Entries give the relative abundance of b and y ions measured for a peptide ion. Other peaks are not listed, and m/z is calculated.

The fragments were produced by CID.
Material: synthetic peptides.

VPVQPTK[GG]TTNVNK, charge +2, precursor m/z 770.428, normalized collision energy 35
261.156/50 <y2>;
296.197/50 <b3>;
360.224/20 <y3>;
424.255/220 <b4>;
474.267/50 <y4>;
533.798/10 <b9²⁺>;
558.804/180 <y9²⁺>;
575.315/50 <y5>;
590.820/20 <b10²⁺>;
622.833/90 <y10²⁺>;
640.354/60 <b11²⁺>;
672.367/70 <y11²⁺>;
676.362/130 <y6>;
697.375/50 <b12²⁺>;
720.894/400 <y12²⁺>;
864.494/50 <b7>;
918.500/60 <y7>;
965.541/30 <b8>;
1019.548/30 <y8>;
1066.589/20 <b9>;
1116.601/999 <y9>;
1180.632/40 <b10>;
1244.659/100 <y10>;
1279.700/90 <b11>;
1343.728/100 <y11>;
1393.743/20 <b12>

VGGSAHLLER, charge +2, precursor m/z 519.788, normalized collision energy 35
157.097/20 <b2>;
175.119/80 <y1>;
214.119/10 <b3>;
255.127/40 <b6²⁺>;
301.151/20 <b4>;
304.162/90 <y2>;
334.198/90 <y5²⁺>;
369.716/60 <y6²⁺>;
372.188/40 <b5>;
413.233/110 <y7²⁺>;
417.246/230 <y3>;
432.732/80 <b9²⁺>;
441.743/450 <y8²⁺>;
470.254/999 <y9²⁺>;
509.247/130 <b6>;
530.330/260 <y4>;
622.331/140 <b7>;
667.389/420 <y5>;
735.415/70 <b8>;
738.426/150 <y6>;
825.458/50 <y7>;
864.457/120 <b9>;
882.479/80 <y8>;
939.501/80 <y9>

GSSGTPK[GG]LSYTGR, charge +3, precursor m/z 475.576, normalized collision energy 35
145.061/20 <b2>;
232.140/30 <y2>;
248.629/20 <y4²⁺>;
292.145/60 <y5²⁺>;
333.188/120 <y3>;
348.687/70 <y6²⁺>;
365.180/30 <b7²⁺>;
390.162/50 <b5>;
421.722/999 <b8²⁺>;
465.238/50 <b9²⁺>;
496.251/160 <y4>;
518.283/190 <y8²⁺>;
546.770/30 <b10²⁺>;
568.807/30 <y9²⁺>;
583.283/210 <y5>;
597.293/140 <b11²⁺>;
640.833/310 <y11²⁺>;
696.367/50 <y6>;
729.353/20 <b7>;
842.437/20 <b8>

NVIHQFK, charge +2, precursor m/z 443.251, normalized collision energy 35
147.113/10 <y1>;
214.119/240 <b2>;
280.153/10 <y4²⁺>;
294.181/40 <y2>;
327.203/110 <b3>;
336.695/150 <y5²⁺>;
386.229/100 <y6²⁺>;
422.240/80 <y3>;
464.262/50 <b4>;
559.299/390 <y4>;
592.320/40 <b5>;
672.383/999 <y5>;
739.389/50 <b6>

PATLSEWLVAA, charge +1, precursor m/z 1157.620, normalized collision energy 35
383.229/20 <b4>;
470.261/10 <b5>;
599.304/70 <b6>;
785.383/170 <b7>;
898.467/420 <b8>;
997.535/999 <b9>;
1068.572/829 <b10>

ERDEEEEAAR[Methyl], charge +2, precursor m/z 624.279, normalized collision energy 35
189.135/90 <y1>;
260.172/20 <y2>;
286.151/50 <b2>;
331.209/150 <y3>;
359.672/80 <y6²⁺>;
401.178/460 <b3>;
459.178/50 <b7²⁺>;
460.251/160 <y4>;
530.221/80 <b4>;
559.757/999 <y9²⁺>;
589.294/200 <y5>;
659.263/90 <b5>;
718.337/230 <y6>;
788.306/170 <b6>;
847.379/110 <y7>;
917.348/240 <b7>;
962.406/300 <y8>;
988.385/70 <b8>;
1059.422/190 <b9>;
1118.507/20 <y9>

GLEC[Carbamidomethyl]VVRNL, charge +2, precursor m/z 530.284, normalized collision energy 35
171.113/50 <b2>;
246.145/240 <y2>;
300.155/50 <b3>;
380.710/30 <y6²⁺>;
402.246/629 <y3>;
407.716/100 <b7²⁺>;
445.232/280 <y7²⁺>;
460.186/70 <b4>;
464.737/999 <b8²⁺>;
501.314/390 <y4>;
559.254/220 <b5>;
600.383/140 <y5>;
658.323/410 <b6>;
760.413/210 <y6>;
814.424/679 <b7>;
889.456/60 <y7>;
928.467/220 <b8>

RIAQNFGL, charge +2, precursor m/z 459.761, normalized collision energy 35
132.102/56 <y1>;
189.123/449 <y2>;
270.192/56 <b2>;
292.169/22 <b5²⁺>;
336.192/191 <y3>;
341.230/123 <b3>;
365.703/213 <b6²⁺>;
394.214/808 <b7²⁺>;
450.235/965 <y4>;
469.288/236 <b4>;
578.293/90 <y5>;
583.331/337 <b5>;
649.330/56 <y6>;
730.399/999 <b6>;
787.421/505 <b7>